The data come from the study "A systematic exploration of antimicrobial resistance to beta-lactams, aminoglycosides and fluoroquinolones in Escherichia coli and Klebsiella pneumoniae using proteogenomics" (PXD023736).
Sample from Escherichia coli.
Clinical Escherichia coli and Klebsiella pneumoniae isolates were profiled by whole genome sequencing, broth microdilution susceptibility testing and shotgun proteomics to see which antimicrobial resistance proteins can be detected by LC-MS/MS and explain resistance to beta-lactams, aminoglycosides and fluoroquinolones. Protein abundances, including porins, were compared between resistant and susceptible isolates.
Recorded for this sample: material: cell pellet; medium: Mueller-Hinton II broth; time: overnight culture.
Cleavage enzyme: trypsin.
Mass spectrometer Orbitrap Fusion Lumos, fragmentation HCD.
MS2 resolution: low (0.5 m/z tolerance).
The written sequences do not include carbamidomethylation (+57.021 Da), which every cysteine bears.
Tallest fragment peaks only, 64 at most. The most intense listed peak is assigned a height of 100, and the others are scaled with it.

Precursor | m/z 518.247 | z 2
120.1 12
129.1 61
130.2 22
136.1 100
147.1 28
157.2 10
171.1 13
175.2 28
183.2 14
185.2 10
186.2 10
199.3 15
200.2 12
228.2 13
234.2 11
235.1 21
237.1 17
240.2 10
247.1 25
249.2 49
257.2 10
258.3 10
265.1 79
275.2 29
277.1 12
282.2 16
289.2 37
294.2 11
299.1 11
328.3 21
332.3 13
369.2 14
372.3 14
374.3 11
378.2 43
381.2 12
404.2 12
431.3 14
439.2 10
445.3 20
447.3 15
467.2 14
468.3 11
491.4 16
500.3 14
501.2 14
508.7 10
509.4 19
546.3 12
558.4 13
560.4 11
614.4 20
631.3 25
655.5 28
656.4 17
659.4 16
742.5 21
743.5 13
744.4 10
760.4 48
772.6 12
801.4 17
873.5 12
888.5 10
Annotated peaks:
* 175.2 = y1
* 289.2 = y2
* 404.2 = y3
* 631.3 = y5
* 744.4 = y6
* 801.4 = y7
* 888.5 = y8
* 235.1 = b2
* 157.2 = y1-H2O
* 120.1 = a1
* 614.4 = b6-H2O or y5-NH3
* 509.4 = prec-H2O++
Proposed peptides:
  M(ox)SGINIDNR, 90%
Mods: oxidation on M1
Formula: C40H70N14O16S
Monoisotopic mass: 1034.4815 Da
Matched intensity: 17%
Backbone bonds with an ion: 7 of 8
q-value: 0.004
Protein: Potassium-transporting ATPase ATP-binding subunit (kdpB, Q8X9F9)
Protein positions: 383-391
Taxon: Escherichia coli
Observed mass: 1034.479 Da
Residues whose order the peaks leave open: N5-I6